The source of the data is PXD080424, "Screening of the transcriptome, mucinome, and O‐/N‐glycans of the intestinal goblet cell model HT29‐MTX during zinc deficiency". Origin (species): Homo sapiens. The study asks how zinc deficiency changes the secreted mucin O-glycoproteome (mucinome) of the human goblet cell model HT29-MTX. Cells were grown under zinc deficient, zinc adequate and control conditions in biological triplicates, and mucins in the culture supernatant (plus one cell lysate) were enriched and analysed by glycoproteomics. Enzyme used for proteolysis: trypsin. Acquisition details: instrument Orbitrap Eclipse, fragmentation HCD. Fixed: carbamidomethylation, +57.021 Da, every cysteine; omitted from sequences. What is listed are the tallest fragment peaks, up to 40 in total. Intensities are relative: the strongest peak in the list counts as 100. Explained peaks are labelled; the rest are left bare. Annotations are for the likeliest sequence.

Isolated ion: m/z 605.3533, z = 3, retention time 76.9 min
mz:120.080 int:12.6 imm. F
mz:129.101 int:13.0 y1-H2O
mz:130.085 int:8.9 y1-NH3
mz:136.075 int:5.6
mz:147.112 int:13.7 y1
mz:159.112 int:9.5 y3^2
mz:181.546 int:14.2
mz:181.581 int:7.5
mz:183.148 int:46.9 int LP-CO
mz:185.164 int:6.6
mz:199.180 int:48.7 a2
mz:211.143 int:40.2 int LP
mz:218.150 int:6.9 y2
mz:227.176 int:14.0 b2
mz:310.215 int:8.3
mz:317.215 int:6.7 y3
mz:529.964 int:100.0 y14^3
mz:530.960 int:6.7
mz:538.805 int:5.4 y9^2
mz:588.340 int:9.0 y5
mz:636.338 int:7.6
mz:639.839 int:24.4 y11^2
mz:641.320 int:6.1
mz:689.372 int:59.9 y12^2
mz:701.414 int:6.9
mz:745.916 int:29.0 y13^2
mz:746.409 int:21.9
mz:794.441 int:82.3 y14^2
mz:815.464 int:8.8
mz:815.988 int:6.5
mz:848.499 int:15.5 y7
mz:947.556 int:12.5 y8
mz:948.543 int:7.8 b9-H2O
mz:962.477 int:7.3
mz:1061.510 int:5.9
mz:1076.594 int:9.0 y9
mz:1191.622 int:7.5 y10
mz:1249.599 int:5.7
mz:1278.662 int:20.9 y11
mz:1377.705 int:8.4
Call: LLPLVSDEVFIRDVAK (99%)
PTMs: none
Theoretical neutral mass: 1813.0349 Da
Mass error: +1.7 ppm
Intensity explained: 82%
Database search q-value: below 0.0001
Species: Homo sapiens
Measured neutral mass: 1813.038 Da